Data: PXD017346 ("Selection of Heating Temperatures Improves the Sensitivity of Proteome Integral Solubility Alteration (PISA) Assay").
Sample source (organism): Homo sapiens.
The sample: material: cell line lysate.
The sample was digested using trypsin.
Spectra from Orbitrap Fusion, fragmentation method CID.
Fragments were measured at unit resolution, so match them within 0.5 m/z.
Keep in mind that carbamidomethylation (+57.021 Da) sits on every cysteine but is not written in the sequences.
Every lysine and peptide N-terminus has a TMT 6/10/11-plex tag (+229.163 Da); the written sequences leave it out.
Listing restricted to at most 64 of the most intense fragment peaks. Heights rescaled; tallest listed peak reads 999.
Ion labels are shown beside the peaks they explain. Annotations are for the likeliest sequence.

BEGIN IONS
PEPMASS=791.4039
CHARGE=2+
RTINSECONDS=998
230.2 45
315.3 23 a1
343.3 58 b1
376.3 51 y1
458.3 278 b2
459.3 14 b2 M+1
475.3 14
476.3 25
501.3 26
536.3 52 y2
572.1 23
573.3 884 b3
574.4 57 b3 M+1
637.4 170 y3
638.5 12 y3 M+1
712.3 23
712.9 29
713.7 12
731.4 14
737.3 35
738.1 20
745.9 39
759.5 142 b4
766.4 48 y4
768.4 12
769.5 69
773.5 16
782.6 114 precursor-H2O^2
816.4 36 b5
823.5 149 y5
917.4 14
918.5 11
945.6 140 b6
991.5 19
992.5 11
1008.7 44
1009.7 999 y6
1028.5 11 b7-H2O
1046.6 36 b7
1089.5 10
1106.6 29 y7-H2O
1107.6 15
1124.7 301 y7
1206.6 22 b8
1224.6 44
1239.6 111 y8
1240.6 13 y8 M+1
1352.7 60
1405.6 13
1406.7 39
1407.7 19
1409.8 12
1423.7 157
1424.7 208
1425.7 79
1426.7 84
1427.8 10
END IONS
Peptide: LDDWGETCK, probability 0.99
Formula: C63[13C]8H110N14[15N]2O22S
Precursor error: +1.4 ppm
Bonds covered: 8 of 8
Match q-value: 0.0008
Source protein: Mesencephalic astrocyte-derived neurotrophic factor (MANF, P55145)
Peptide ends: one end was not made by the enzyme
Residues whose order the peaks leave open: none